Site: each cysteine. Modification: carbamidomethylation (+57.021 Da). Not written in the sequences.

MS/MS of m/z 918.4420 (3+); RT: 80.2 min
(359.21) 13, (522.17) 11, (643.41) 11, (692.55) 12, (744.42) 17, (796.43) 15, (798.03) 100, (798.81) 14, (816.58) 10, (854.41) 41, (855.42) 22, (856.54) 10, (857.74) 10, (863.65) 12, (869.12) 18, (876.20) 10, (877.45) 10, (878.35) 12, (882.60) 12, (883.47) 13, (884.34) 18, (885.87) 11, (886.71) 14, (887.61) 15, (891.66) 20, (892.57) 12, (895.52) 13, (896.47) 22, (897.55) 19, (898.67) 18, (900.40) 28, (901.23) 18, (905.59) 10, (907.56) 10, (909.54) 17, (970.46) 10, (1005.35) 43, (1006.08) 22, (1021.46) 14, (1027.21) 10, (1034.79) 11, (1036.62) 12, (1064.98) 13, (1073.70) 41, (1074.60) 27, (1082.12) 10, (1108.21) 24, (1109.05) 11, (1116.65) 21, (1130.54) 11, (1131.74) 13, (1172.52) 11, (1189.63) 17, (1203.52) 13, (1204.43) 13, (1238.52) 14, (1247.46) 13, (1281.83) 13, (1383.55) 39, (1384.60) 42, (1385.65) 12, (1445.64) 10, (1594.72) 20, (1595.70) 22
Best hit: none found
Precursor neutral mass: 2752.304 Da

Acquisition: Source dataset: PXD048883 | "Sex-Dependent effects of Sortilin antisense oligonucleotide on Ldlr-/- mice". The sample under study is from Mus musculus. Proteins were subjected to digestion with trypsin. Tandem mass spectra were obtained on Orbitrap Fusion Lumos by means of CID fragmentation. The fragment scans are low resolution (about ±0.5 m/z).